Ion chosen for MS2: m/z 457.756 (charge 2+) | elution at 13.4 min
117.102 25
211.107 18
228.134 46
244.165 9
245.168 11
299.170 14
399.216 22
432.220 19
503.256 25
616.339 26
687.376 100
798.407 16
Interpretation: VQALADAAR 0.99
Modified residues: none | Chemical formula: C38H67N13O13 | From protein: Large ribosomal subunit protein uL18 (rplR, P0C020) | Residues: 103-111 | Protein's organism: Escherichia coli | Measured neutral mass: 913.497 Da | Residues whose order the peaks leave open: V1-Q2, D6-R9
Peak annotations: 211.11: b_2-17 | 228.13: b_2 | 299.17: b_3 | 399.22: y_8-18^2+ | 432.22: y_4 | 503.26: y_5 | 616.34: y_6 | 687.38: y_7 | 798.41: y_8-17

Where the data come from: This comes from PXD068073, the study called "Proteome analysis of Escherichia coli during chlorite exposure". Sampled organism(s): Escherichia coli. Enzymatic digestion was performed using trypsin. Instrument for these spectra: Orbitrap Astral.